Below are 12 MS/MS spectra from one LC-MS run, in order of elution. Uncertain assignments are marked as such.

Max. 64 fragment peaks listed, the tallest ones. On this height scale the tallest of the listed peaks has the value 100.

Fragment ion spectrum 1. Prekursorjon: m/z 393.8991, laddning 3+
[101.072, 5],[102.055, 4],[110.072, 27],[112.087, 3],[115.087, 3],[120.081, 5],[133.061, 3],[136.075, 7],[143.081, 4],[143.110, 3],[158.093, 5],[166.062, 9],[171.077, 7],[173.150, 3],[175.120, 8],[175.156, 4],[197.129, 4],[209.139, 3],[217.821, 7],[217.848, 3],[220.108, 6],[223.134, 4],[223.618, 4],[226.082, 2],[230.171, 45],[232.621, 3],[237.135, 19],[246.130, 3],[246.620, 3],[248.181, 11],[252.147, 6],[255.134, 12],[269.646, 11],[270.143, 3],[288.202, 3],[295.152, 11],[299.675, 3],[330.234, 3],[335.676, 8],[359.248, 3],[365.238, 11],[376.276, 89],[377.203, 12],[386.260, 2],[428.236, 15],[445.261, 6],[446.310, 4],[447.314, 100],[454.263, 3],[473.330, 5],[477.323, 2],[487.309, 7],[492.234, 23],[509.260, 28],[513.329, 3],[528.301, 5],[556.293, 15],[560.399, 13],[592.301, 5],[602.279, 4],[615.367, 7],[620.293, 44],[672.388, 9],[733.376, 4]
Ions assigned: y1 +K(+229.16) (376.28), y2 +A (447.31), y3 +L (560.40), b1 +(+229.16)-M(+15.99) (377.20), b2 +D (492.23), b4 +GA (620.29), b5 +L (733.38), y1-NH3 (359.25), b2-CH4SO (428.24), b4-CH4SO (556.29), b4-H2O (602.28), a4 (592.30), intact tag (230.17)
Putative peptide: (+229.16)-M(+15.99)DGALAK(+229.16), probability 99%

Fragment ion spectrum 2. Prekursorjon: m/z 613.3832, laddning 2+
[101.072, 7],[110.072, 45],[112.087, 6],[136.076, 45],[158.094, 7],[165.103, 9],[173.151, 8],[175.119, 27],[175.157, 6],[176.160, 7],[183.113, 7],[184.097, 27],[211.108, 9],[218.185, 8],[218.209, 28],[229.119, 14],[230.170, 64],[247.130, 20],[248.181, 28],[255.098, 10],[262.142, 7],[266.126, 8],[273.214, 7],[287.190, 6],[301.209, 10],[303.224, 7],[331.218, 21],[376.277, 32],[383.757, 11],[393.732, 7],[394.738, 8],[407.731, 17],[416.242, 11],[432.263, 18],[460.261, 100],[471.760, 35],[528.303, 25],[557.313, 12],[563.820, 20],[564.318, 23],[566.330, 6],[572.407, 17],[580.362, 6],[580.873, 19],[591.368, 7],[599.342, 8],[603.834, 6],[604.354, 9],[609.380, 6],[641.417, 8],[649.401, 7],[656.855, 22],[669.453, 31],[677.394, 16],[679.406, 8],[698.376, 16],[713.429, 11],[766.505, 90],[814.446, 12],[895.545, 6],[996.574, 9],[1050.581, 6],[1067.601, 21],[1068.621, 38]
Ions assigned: y1 +K(+229.16) (376.28), y3 +PV (572.41), y4 +P (669.45), y5 +P (766.51), y5^2 (383.76), y6 +E (895.55), b1 +(+229.16)-T (331.22), b2 +E (460.26), b3 +P (557.31), a1 (303.22), a2 (432.26), intact tag (230.17)
Putative peptide: (+229.16)-TEPPPVK(+229.16), probability 95%

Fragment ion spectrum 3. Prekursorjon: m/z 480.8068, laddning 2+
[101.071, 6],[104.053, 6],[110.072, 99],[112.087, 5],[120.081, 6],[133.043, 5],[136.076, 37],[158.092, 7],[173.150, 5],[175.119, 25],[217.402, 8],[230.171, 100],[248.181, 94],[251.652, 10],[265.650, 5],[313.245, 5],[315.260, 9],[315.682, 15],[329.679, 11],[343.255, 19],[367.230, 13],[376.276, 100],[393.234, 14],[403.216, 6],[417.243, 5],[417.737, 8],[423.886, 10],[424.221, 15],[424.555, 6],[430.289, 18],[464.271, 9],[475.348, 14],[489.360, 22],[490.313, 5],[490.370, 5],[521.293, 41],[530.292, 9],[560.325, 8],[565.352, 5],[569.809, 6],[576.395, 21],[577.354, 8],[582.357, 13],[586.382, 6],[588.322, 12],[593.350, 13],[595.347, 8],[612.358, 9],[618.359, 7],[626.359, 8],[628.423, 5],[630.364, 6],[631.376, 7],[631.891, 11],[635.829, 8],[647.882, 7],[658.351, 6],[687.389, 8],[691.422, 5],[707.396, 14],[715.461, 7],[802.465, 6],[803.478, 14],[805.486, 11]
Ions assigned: none
Putative peptide: not identified

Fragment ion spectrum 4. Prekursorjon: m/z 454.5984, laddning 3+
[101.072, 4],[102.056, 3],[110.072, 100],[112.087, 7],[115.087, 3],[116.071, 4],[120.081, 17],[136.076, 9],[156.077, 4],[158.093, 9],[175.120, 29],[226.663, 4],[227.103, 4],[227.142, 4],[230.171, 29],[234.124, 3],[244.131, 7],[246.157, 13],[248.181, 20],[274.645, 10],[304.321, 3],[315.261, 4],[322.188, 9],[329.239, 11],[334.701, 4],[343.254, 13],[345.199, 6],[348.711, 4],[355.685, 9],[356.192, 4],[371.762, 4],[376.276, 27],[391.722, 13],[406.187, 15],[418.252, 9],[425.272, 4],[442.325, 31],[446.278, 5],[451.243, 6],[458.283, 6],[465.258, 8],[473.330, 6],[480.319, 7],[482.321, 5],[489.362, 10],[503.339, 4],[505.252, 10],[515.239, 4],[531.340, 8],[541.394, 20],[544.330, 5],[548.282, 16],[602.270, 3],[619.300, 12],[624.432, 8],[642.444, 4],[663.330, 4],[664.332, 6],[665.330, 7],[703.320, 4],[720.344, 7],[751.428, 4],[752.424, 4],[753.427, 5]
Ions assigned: y1 +R (175.12), y2 +A (246.16), y3 +C(+57.02) (406.19), y4 +V (505.25), y5 +N (619.30), y6 +T (720.34), b1 +(+229.16)-V (329.24), b2 +L (442.33), b3 +V (541.39), b4 +T (642.44), y1-NH3 (158.09), y5-NH3 (602.27), y6-NH3 (703.32), b4-H2O (624.43), imm(R-NH3) (112.09), intact tag (230.17)
Putative peptide: (+229.16)-VLVTTNVC(+57.02)AR, probability 99%

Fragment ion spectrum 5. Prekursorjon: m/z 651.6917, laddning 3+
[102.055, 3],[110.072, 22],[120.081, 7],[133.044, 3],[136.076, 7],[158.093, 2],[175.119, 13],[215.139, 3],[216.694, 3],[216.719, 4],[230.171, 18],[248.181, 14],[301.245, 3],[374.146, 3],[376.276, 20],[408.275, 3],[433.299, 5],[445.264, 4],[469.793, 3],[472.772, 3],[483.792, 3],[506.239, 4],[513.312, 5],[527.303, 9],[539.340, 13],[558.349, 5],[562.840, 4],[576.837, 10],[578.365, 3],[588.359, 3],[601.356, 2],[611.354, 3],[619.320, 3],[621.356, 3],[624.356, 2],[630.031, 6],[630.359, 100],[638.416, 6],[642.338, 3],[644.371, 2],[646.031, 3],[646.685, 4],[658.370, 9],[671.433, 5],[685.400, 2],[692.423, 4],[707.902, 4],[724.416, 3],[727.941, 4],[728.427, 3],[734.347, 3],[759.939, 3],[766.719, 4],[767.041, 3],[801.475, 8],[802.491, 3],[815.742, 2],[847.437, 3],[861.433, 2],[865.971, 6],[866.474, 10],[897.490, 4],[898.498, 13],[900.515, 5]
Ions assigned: y1 +R (175.12), y4 +AME (506.24), y6 +VE (734.35), y7 +I (847.44), b3^2 +(+229.16)-VK(+229.16)E (408.28), b9^2 (724.42), b10^2 +A (759.94), y1-NH3 (158.09), b7-H2O^2 (601.36), a1 (301.25), precursor-CH4SO^3 (630.36), imm(E) (102.06), intact tag (230.17)
Putative peptide: (+229.16)-VK(+229.16)EGM(+15.99)SIVEAMER, probability 90%

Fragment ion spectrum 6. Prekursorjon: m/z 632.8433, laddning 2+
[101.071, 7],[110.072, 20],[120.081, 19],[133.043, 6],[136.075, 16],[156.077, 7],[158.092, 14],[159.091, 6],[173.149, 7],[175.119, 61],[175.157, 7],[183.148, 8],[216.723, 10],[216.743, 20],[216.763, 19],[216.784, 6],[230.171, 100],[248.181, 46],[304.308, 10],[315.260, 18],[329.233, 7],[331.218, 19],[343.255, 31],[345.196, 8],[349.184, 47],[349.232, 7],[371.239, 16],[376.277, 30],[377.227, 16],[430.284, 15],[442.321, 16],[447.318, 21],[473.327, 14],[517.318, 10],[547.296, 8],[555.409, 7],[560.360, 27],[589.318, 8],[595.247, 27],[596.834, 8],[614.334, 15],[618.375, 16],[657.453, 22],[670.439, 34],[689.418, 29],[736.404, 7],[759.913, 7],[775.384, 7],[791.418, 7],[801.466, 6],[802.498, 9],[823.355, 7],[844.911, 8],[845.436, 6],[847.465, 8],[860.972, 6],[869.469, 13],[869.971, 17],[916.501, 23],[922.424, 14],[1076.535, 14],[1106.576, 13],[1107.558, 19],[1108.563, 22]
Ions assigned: y1 +R (175.12), y3 +SS (349.18), y5 +MD (595.25), y7 +LD (823.36), y8 +V (922.42), b1 +(+229.16)-L (343.26), b2 +V (442.32), b3 +L (555.41), b4 +D (670.44), b5 +M (801.47), b6 +D (916.50), y1-NH3 (158.09), a1 (315.26), intact tag (230.17)
Putative peptide: (+229.16)-LVLDMDSSR, probability 99%

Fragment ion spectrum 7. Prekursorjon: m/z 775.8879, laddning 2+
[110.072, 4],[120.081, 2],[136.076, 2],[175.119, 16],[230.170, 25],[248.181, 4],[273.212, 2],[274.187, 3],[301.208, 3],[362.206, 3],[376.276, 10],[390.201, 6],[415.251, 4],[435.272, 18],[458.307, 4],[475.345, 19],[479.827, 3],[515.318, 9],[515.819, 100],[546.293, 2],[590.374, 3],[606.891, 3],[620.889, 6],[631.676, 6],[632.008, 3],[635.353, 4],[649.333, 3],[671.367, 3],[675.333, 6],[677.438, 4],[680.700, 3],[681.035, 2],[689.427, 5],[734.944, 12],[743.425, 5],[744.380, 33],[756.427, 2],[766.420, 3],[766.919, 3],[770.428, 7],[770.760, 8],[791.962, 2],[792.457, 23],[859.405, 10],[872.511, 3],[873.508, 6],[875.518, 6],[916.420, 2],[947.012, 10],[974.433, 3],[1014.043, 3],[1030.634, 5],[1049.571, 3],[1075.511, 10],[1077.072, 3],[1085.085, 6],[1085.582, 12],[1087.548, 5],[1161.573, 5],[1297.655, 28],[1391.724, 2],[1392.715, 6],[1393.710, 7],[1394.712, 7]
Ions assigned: y1 +R (175.12), y3 +FI (435.27), y5 +EA (635.35), y9 (1161.57), b1 +(+229.16)-C(+57.02) (390.20), b5 (916.42), a1 (362.21), imm(F) (120.08), intact tag (230.17)
Putative peptide: (+229.16)-C(+57.02)PWQDEAFIR, probability 90%
Probable second peptide in the scan: (+229.16)-AGSLK(+229.16)DPLLDDHGDFIR [z=3] - y6 (744.38), y7 (859.41), y8 (974.43), b6 (1030.63), y11 (1297.66)

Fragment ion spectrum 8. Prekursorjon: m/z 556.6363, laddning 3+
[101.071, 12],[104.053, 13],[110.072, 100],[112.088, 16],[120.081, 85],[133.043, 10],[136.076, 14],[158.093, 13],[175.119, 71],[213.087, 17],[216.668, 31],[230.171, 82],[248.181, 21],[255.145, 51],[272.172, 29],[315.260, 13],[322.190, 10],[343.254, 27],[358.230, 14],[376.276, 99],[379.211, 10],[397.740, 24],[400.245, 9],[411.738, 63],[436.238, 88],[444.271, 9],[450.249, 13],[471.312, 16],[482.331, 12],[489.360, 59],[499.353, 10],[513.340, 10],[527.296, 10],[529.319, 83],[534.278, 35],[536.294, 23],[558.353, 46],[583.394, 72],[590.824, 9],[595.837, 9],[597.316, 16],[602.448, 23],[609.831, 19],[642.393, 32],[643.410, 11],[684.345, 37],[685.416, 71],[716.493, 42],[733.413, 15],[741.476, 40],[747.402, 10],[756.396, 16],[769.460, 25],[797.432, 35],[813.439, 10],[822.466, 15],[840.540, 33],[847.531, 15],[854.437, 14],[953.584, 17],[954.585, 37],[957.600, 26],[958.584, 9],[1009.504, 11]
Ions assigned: y1 +R (175.12), y3 +FQ (450.25), y4 +F (597.32), y5 +S (684.35), y6 +I (797.43), y8 +PD (1009.50), b2 +(+229.16)-RL (499.35), b5^2 +C(+57.02)PD (436.24), b7^2 +IS (536.29), b8^2 +F (609.83), b10^2 +FQ (747.40), y1-NH3 (158.09), b2-NH3 (482.33), b5-NH3 (854.44), b7-H2O^2 (527.30), imm(Q) (101.07), imm(R-NH3) (112.09), imm(F) (120.08), imm(C(cam)) (133.04), intact tag (230.17)
Putative peptide: (+229.16)-RLC(+57.02)PDISFFQR, probability 90% / (+229.16)-LRC(+57.02)PDISFFQR, probability 10%
These differ by one swap of neighbours.
Probable second peptide in the scan: (+229.16)-LADIVVPR [z=2] - y2 (272.17), b3 (529.32), y5 (583.39), b5 (741.48), y7 (769.46), b6 (840.54)

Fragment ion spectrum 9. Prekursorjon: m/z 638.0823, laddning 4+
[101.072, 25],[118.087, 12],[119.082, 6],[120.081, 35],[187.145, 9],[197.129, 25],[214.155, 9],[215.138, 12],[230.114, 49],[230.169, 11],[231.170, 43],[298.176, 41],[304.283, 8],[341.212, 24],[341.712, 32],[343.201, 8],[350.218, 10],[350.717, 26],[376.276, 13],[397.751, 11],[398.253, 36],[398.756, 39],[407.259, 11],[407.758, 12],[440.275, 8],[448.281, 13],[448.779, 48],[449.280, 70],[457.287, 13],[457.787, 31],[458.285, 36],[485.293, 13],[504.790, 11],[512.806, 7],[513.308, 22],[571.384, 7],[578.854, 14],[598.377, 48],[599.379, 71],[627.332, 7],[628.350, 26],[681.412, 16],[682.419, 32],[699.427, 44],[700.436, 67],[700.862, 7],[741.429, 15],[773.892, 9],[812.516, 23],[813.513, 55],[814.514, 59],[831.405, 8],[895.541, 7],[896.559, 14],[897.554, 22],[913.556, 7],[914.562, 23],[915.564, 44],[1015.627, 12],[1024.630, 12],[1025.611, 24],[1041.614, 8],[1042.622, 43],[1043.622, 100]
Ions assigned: y1 +K(+229.16) (376.28), y6^2 (504.79), y10^2 (773.89), y11^2 +D (831.41), b4 (628.35), b5 +L (741.43), imm(F) (120.08), intact tag (230.17)
Putative peptide: (+229.16)-DSPVLFDFFEDSEPYRK(+229.16), probability 90%

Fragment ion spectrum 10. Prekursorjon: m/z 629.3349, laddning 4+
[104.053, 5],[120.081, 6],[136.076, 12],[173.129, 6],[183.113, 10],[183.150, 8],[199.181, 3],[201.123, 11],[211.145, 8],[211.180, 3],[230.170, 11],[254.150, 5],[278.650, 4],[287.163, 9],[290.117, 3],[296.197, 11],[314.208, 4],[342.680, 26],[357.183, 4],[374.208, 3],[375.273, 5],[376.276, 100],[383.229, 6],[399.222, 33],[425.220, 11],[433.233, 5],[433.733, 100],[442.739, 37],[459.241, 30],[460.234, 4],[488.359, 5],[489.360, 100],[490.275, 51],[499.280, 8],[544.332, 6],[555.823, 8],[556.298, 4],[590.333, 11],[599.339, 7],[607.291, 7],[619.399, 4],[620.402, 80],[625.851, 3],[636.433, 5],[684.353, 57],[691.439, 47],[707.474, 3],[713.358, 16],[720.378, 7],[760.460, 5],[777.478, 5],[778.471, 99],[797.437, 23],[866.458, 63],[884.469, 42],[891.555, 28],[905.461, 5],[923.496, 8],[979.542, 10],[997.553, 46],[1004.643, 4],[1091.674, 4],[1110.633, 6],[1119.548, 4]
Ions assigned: y6 (713.36), y6^2 (357.18), y8 +PL (923.50), b3 +(+229.16)-DDF (607.29), b4 +L (720.38), b6 +GQ (905.46), b8 +VD (1119.55), imm(F) (120.08), imm(Y) (136.08), intact tag (230.17)
Putative peptide: (+229.16)-DDFLGQVDVPLYPLPTENPR, probability 90%
Probable second peptide in the scan: (+229.16)-NDPQLSLISAMIK(+229.16) [z=3] - y1 (376.28), b2 (459.24), y2 (489.36), y3 (620.40), b4 (684.35), y4 (691.44), y5 (778.47), b5 (797.44), b6 (884.47), y6 (891.56), b7 (997.55), y7 (1004.64), y8 (1091.67), b8 (1110.63)

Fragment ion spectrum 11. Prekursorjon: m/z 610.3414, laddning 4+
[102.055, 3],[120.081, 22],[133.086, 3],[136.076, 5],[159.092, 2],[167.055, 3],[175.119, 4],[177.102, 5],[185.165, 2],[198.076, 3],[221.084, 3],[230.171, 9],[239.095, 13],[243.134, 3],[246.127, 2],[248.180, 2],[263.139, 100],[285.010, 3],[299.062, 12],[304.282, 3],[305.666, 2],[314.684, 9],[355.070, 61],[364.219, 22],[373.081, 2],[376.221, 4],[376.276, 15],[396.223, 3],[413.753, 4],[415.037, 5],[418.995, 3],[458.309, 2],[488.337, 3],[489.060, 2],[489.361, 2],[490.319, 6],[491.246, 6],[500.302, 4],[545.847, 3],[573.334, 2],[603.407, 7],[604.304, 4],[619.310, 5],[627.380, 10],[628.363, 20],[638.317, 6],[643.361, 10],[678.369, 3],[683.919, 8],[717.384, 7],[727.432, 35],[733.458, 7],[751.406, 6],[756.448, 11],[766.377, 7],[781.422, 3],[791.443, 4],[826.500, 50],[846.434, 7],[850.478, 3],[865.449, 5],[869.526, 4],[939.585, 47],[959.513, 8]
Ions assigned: y1 +K(+229.16) (376.28), y2 +N (490.32), y3 +L (603.41), b2 +(+229.16)-NM(+15.99) (491.25), b3 +F (638.32), b4 +L (751.41), b5 +V (850.48), imm(E) (102.06), imm(F) (120.08), intact tag (230.17)
Putative peptide: (+229.16)-NM(+15.99)FLVGEGDSVITQVLNK(+229.16), probability 90%

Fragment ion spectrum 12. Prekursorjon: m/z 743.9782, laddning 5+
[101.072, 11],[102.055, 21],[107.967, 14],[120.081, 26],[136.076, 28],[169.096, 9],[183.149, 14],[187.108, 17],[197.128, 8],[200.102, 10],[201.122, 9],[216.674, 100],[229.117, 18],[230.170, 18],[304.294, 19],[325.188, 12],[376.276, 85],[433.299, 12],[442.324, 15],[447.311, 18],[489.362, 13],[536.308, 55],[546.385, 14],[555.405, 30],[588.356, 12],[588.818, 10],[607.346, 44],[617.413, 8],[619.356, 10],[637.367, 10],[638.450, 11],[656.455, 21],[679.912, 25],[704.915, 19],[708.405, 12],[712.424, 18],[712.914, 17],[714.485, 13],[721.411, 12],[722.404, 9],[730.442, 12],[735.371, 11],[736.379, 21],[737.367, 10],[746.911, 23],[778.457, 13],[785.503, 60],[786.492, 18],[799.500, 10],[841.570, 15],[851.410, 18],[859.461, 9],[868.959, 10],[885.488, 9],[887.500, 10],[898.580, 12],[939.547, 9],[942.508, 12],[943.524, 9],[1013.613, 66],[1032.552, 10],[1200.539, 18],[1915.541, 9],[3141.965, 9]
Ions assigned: y1 +K(+229.16) (376.28), y2 +C(+57.02) (536.31), y3 +A (607.35), y4 +E (736.38), y5 +D (851.41), y8 +TTM(+15.99) (1200.54), b2 +(+229.16)-VI (442.32), b3 +I (555.41), b4 +T (656.46), b5 +E (785.50), b6 +I (898.58), b7 +D (1013.61), b4-H2O (638.45), internal-PIN (325.19), internal-PINALQ (637.37), imm(Q) (101.07), imm(E) (102.06), imm(Y) (136.08), intact tag (230.17)
Putative peptide: (+229.16)-VIITEIDPINALQAAM(+15.99)EGYEVTTM(+15.99)DEAC(+57.02)K(+229.16), probability 90%

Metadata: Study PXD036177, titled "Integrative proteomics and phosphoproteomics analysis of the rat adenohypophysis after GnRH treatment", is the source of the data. Sampled organism(s): Rattus norvegicus. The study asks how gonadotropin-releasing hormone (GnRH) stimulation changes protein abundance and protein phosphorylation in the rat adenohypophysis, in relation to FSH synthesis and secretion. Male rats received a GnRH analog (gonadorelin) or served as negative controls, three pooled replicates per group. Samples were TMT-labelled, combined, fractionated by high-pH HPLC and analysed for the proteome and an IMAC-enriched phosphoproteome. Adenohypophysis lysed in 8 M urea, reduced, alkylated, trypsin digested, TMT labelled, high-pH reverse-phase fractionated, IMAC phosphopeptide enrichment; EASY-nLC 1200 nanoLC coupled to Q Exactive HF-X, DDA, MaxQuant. Sample conditions: material: adenohypophysis; multiplexed conditions: negative control and GnRH (gonadorelin) treated. Enzyme: trypsin. Method used for fragmentation: HCD.